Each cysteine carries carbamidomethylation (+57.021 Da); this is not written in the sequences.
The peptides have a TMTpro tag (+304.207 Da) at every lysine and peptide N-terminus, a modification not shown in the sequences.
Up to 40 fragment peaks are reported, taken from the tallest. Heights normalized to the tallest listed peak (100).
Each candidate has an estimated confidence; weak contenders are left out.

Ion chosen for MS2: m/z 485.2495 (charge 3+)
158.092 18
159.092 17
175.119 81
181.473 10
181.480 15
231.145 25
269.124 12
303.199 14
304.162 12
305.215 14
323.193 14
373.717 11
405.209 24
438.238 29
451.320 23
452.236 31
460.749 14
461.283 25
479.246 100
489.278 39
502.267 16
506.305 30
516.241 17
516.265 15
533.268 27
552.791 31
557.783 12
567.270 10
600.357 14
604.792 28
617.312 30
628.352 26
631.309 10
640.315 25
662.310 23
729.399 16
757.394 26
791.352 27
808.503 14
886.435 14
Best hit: W[Oxidation]REEQTER, leaning, 75%
Interpreted peaks:
y(1)+	175.12
y(2)+	304.16
y(3)+	405.21
y(4)+	533.27
y(5)+	662.31
y(6)+	791.35
b(7)++	640.32
y(1)-NH3+	158.09
y(4)-NH3+	516.24
b(2)-H2O++	323.19
b(4)-H2O++	452.24
b(5)-H2O++	516.27
b(7)-H2O++	631.31
prec-H2O+++	479.25
W immonium	159.09
whole tag	305.22

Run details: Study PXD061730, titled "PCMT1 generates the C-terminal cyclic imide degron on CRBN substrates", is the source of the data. Species in the dataset: Homo sapiens and Mus musculus. Sample conditions: run type: fraction series; material: hippocampus; tmt channels: wild type and Crbn knockout mice (4 each); fraction: 14. Protease used: trypsin. Recorded with HCD fragmentation (instrument: Orbitrap Eclipse).